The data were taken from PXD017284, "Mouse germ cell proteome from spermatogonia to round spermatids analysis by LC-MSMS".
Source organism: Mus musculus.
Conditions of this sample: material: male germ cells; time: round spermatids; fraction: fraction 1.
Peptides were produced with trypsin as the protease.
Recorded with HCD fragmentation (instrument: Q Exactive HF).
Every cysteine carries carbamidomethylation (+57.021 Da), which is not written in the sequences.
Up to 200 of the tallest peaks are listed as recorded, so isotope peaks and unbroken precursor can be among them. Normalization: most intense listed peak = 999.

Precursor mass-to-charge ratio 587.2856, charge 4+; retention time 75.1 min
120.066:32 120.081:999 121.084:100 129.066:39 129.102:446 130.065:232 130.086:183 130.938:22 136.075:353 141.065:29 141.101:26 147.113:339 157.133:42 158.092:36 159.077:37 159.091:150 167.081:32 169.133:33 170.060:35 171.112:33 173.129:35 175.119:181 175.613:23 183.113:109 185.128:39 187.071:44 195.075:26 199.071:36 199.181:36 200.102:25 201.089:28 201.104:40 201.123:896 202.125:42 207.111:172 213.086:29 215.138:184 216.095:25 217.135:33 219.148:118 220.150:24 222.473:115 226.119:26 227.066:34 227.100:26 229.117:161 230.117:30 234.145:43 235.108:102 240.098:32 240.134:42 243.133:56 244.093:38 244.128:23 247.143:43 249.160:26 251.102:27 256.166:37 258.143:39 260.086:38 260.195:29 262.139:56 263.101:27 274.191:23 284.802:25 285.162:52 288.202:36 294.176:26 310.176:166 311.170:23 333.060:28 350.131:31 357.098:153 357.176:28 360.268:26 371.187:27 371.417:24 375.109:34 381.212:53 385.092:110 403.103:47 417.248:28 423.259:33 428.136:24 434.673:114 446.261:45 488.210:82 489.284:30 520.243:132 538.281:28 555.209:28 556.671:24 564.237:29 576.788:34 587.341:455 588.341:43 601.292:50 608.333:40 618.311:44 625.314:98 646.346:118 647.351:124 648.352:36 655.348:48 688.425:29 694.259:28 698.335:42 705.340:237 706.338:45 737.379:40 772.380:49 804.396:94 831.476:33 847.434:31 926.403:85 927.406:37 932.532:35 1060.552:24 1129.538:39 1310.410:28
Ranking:
#1 KEFLHN[Deamidated]GPDLQDFVSGDLADK (confidence 95%)
Calculated mass: 2345.1176 Da | Precursor mass error: -1.8 ppm | Intensity explained: 31% | Bond coverage: 11 of 20 | From protein: Lipoyl synthase, mitochondrial (Lias, Q99M04) | Neutral mass: 2345.113 Da | Order taken from the database: K1-E2, F3-H5, N6-D9, Q11-D12, G16-D17, L18-A19
Assignments:
120.081  F immonium
121.084  F immonium M+1
129.102  y1-H2O
130.086  y1-NH3
147.113  y1
240.134  b2-H2O
244.128  y2-H2O
258.143  b2
260.086  int. SGD
262.139  y2
357.176  int. DLQ
446.261  y4
520.243  b9++
576.788  b10++
601.292  y6-NH3
618.311  y6
655.348  b5
698.335  b12++
705.340  y7
706.338  y7 M+1
804.396  y8